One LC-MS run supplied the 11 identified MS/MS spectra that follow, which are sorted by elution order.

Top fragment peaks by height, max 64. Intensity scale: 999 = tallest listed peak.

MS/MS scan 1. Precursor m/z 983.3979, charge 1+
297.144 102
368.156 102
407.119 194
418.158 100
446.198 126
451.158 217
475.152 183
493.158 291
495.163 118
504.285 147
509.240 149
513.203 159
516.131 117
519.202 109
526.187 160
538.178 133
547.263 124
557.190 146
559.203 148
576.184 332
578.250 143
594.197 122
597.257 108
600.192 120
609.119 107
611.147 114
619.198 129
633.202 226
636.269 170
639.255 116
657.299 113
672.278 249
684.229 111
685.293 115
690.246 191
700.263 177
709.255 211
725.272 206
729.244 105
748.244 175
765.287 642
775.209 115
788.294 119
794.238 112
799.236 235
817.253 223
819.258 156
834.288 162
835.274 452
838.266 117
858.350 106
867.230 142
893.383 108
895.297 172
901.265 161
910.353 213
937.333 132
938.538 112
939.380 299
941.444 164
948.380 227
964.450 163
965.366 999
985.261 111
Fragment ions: b4 = 493.16 | b5 +T = 594.20 | b7 +NG = 765.29 | b4-H2O = 475.15 | b5-H2O = 576.18 | b6-H2O = 690.25 | b7-NH3 = 748.24 | b8-H2O = 834.29 | b8-NH3 = 835.27 | precursor-H2O = 965.37
First choice: M(ox)EESTNGSL (90%)
Modifications: oxidation on M1 | Calculated monoisotopic mass: 982.3913 Da | Protein match: Signal transducer and activator of transcription 1-alpha/beta (STAT1, P42224)

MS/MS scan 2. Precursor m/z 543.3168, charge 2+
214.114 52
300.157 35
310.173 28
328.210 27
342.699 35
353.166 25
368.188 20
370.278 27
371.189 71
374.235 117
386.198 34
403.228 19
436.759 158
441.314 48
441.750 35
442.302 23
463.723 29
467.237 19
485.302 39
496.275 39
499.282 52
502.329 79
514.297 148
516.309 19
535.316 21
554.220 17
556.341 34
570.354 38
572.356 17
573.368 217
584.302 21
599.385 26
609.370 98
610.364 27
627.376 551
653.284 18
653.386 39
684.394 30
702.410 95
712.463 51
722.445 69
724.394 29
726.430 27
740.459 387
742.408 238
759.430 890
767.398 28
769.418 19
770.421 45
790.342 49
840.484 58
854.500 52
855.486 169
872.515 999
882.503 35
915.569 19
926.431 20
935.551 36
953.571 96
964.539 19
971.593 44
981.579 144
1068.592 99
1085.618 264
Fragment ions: y3 +KLN = 374.24 | y4 +K = 502.33 | y5 +A = 573.37 | y6 +E = 702.41 | y7 +G = 759.43 | y8 +L = 872.52 | y8^2+ = 436.76 | y9 +V = 971.59 | b2 +NV = 214.11 | b6 = 584.30 | b8 +KK = 840.48 | b9 +L = 953.57 | y4-NH3 = 485.30 | y5-NH3 = 556.34 | y6-H2O = 684.39 | y6-H2O^2+ = 342.70 | y7-NH3 = 742.41 | y8-H2O = 854.50 | y8-NH3 = 855.49 | b3-NH3 = 310.17 | b9-H2O = 935.55 | precursor = 1085.62 | int LGE = 300.16 | int KKL = 370.28 | int LGEA = 371.19 | int GEAK = 386.20 | int AKKL = 441.31
First choice: NVLGEAKKLN (99%)
Modifications: none | Calculated monoisotopic mass: 1084.6241 Da | Protein match: Immunoglobulin G-binding protein A (spa, P38507)

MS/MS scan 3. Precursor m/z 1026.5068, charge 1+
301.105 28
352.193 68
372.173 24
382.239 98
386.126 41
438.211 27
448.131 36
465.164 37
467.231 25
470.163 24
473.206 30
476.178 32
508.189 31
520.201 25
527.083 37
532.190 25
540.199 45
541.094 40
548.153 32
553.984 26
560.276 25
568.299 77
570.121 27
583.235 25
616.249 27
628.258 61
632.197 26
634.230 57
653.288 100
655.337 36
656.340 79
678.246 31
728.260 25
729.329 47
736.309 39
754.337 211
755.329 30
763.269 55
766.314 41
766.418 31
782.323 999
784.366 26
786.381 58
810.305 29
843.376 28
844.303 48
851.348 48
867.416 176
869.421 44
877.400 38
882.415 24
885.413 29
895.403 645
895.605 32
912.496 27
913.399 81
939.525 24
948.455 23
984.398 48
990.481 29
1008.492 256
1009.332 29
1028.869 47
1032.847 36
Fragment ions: y3 +HII = 382.24 | y5 +GE = 568.30 | y6 +S = 655.34 | y7 +E = 784.37 | y8 +E = 913.40 | b3 +IEE = 372.17 | b7 = 782.32 | b8 +I = 895.40 | b8-H2O = 877.40 | a8 = 867.42 | precursor-H2O = 1008.49
First choice: IEESGEHII (99%)
Modifications: none | Calculated monoisotopic mass: 1025.5029 Da | Protein match: Elongation factor 2 (EEF2, P13639)

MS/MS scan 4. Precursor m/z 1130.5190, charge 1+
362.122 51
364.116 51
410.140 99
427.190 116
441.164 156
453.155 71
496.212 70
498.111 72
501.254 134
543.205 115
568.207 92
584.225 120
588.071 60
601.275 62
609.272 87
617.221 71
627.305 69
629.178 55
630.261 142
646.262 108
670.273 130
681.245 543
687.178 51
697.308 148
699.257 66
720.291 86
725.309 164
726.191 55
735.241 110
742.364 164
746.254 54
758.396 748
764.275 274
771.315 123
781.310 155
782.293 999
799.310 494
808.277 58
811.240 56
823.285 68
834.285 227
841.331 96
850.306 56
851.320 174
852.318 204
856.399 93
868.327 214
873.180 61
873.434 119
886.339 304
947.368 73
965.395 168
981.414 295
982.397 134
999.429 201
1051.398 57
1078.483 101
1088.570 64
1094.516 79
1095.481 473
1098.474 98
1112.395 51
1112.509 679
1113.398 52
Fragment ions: y7 = 758.40 | y8 +D = 873.43 | b5 = 584.23 | b7 +NT = 799.31 | b8 +S = 886.34 | b9 +L = 999.43 | y8-NH3 = 856.40 | b6-NH3 = 681.25 | b7-H2O = 781.31 | b7-NH3 = 782.29 | b8-H2O = 868.33 | b9-H2O = 981.41 | b9-NH3 = 982.40 | a7 = 771.32 | precursor-H2O = 1112.51 | int PNNT = 427.19 | int DPNN = 441.16 | int PNNTSL = 627.31
First choice: QEDPNNTSLL (99%)
Modifications: none | Calculated monoisotopic mass: 1129.5251 Da | Protein match: Nipped-B-like protein (NIPBL, Q6KC79)

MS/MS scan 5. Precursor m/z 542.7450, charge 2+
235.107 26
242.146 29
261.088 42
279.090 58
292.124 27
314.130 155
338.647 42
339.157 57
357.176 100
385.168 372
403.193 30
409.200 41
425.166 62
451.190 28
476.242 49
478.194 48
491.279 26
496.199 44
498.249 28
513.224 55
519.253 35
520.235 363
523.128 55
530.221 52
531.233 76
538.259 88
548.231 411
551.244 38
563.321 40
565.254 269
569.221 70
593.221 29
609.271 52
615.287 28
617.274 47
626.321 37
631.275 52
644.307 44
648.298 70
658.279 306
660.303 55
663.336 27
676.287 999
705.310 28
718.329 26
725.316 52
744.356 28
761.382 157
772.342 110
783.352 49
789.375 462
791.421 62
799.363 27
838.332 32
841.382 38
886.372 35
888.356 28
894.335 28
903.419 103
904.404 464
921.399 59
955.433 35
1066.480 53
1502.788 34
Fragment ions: y3 +LNY = 409.20 | y7 = 886.37 | b3 +PTD = 314.13 | b4 +A = 385.17 | b5 +Y = 548.23 | b6 +Q = 676.29 | b7 +L = 789.38 | b8 +N = 903.42 | y2-NH3 = 279.09 | y4-H2O = 519.25 | y4-NH3 = 520.24 | b5-H2O = 530.22 | b6-H2O = 658.28 | b7-NH3 = 772.34 | a4 = 357.18 | a6 = 648.30 | a7 = 761.38 | int AY = 235.11 | int QL = 242.15 | int YQ = 292.12 | int AYQL = 476.24 | int DAYQ = 478.19
First choice: PTDAYQLNY (99%)
Modifications: none | Calculated monoisotopic mass: 1083.4873 Da | Protein match: Coatomer subunit alpha (COPA, P53621)

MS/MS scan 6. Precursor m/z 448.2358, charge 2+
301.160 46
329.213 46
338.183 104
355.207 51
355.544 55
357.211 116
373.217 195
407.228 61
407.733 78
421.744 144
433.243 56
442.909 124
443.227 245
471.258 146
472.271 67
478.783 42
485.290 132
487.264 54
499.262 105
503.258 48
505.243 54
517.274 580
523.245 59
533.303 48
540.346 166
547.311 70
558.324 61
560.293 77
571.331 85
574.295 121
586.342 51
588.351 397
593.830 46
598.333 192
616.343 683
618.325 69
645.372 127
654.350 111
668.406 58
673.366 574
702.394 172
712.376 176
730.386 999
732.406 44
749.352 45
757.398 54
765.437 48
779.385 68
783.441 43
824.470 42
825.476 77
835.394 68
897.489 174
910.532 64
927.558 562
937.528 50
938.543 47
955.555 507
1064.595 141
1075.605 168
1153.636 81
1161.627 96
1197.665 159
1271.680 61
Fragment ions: y6 = 523.25 | b3 +KML = 373.22 | b5 +SG = 517.27 | b6 +V = 616.34 | b7 +G = 673.37 | b8 +G = 730.39 | y6-H2O = 505.24 | y7-H2O = 618.33 | y8-H2O = 749.35 | b3-H2O = 355.21 | b4-NH3 = 443.23 | b5-H2O = 499.26 | b6-H2O = 598.33 | b8-H2O = 712.38 | a6 = 588.35 | a7 = 645.37 | a8 = 702.39 | int LSGV = 357.21
First choice: KMLSGVGGF (99%)
Modifications: none | Calculated monoisotopic mass: 894.4633 Da

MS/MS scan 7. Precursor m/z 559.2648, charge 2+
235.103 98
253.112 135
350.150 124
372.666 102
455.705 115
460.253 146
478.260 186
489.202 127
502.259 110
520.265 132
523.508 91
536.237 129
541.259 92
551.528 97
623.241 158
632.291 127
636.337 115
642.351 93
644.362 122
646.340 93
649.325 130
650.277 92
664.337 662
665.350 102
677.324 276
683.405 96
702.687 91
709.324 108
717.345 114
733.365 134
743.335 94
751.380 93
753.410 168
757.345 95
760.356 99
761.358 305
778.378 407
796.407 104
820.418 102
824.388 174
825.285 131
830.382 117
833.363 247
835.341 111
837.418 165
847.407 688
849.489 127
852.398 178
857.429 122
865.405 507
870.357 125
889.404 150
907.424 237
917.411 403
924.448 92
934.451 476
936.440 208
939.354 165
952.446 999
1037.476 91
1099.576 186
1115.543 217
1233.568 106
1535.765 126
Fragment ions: y2 +SF = 253.11 | b4 = 478.26 | b5 +W = 664.34 | b6 +N = 778.38 | b7 +S = 865.41 | b8 +S = 952.45 | y2-H2O = 235.10 | y5-NH3 = 623.24 | y7-H2O = 870.36 | b4-H2O = 460.25 | b6-H2O = 760.36 | b6-NH3 = 761.36 | b7-H2O = 847.41 | a5 = 636.34 | a7 = 837.42 | a8 = 924.45 | int TWNS = 489.20 | int TFTW = 536.24 | b5 M+1 = 665.35
First choice: KTFTWNSSF (99%)
Modifications: none | Calculated monoisotopic mass: 1116.5240 Da | Protein match: Zinc finger protein 684 (ZNF684, Q5T5D7)

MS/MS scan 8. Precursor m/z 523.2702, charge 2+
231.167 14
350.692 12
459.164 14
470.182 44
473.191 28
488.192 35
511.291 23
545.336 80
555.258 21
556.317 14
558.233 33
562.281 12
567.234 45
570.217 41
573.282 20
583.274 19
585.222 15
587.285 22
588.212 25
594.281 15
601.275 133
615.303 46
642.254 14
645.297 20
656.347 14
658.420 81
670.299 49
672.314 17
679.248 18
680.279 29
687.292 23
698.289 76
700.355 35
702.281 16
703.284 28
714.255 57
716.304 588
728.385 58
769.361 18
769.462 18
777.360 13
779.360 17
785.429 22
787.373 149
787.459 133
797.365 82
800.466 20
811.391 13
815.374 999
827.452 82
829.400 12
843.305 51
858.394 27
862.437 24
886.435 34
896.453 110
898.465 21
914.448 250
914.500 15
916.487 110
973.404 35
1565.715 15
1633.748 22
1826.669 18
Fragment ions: y2 +VL = 231.17 | y6 = 658.42 | y7 +E = 787.46 | y8 +E = 916.49 | b6 = 702.28 | b7 +I = 815.37 | b8 +V = 914.45 | y7-H2O = 769.46 | y8-H2O = 898.47 | b5-H2O = 585.22 | b7-H2O = 797.37 | b8-H2O = 896.45 | a7 = 787.37 | a8 = 886.44
First choice: EEETNVIVL (95%)
Modifications: none | Calculated monoisotopic mass: 1044.5339 Da | Protein match: AT-rich interactive domain-containing protein 5B (ARID5B, Q14865)
Probably mixed in: TEVRELVSL, charge 2, m/z 523.29; its peaks: b5 = 615.30 | b6 = 728.39 | b7 = 827.45 | b8 = 914.50

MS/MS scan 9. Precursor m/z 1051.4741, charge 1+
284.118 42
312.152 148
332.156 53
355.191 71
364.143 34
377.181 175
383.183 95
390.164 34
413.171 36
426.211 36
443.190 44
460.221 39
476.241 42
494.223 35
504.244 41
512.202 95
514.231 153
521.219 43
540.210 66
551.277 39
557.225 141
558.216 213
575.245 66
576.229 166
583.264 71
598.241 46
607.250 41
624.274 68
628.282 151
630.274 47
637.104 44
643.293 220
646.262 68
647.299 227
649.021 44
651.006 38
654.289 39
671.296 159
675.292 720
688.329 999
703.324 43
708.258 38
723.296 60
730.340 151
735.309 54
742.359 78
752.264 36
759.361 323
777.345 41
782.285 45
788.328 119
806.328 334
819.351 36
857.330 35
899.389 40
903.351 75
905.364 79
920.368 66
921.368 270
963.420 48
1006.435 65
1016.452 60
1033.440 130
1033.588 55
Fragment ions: y3 +MNL = 377.18 | y4 +V = 476.24 | y6 +PD = 688.33 | y7 +A = 759.36 | b3 +YEA = 364.14 | b5 +PD = 576.23 | b6 +V = 675.29 | b7 +M = 806.33 | b8 +N = 920.37 | y6-NH3 = 671.30 | b4-H2O = 443.19 | b5-H2O = 558.22 | b7-H2O = 788.33 | b8-NH3 = 903.35 | a6 = 647.30 | precursor-H2O = 1033.44 | int APD = 284.12 | int PDV = 312.15 | int APDV = 383.18 | int PDVMN = 557.23
First choice: YEAPDVMNL (99%)
Modifications: none | Calculated monoisotopic mass: 1050.4692 Da | Protein match: Nucleoporin SEH1 (SEH1L, Q96EE3)

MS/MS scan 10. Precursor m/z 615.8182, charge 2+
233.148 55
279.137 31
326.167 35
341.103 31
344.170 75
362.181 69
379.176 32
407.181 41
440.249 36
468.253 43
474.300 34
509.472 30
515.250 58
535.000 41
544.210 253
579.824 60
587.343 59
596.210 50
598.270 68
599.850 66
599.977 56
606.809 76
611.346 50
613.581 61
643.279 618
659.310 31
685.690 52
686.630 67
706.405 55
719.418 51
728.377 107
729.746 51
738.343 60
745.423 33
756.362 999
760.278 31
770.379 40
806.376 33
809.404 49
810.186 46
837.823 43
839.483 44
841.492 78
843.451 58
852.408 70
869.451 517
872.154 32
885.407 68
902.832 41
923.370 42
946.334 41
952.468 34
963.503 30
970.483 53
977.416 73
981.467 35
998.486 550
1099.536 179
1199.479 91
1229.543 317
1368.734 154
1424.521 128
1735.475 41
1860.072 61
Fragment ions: y2 +TL = 233.15 | b4 = 544.21 | b5 +V = 643.28 | b6 +L = 756.36 | b7 +L = 869.45 | b8 +E = 998.49 | b9 +T = 1099.54 | b8-NH3 = 981.47 | a6 = 728.38 | a8 = 970.48 | precursor-H2O^2+ = 606.81
First choice: HEYNVLLETL (99%)
Modifications: none | Calculated monoisotopic mass: 1229.6292 Da | Protein match: Alpha-2-macroglobulin receptor-associated protein (LRPAP1, P30533)

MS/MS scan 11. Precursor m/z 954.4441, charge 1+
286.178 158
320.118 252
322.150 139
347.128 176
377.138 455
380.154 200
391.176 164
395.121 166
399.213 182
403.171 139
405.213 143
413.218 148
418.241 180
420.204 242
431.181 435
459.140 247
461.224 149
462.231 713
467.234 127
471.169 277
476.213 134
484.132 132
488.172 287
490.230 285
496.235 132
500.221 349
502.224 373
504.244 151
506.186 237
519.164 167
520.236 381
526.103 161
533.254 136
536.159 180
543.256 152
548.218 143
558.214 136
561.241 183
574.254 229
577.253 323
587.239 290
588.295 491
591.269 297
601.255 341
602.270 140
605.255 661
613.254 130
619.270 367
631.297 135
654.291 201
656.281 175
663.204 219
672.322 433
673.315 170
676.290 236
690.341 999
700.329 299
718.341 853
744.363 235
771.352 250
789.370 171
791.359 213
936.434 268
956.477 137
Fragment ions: b5 = 548.22 | b6 +G = 605.26 | b7 +I = 718.34 | b8 +A = 789.37 | b6-H2O = 587.24 | b7-H2O = 700.33 | b8-H2O = 771.35 | a5 = 520.24 | a6 = 577.25 | a7 = 690.34 | precursor-H2O = 936.43
First choice: VEDGFGIAF (99%)
Modifications: none | Calculated monoisotopic mass: 953.4494 Da | Protein match: Zinc finger FYVE domain-containing protein 26 (ZFYVE26, Q68DK2)

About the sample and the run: The sample comes from Homo sapiens. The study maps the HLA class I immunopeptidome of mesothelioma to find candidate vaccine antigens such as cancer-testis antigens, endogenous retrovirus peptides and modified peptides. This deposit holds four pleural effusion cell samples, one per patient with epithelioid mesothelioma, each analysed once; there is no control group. Sample details: material: pleural effusion cells; clinical group: epithelioid malignant pleural mesothelioma; extract: HLA class I peptides (W6/32 immunoprecipitation). No digest: the peptides were measured without adding a protease. The instrument was Bruker Daltonics timsTOF series.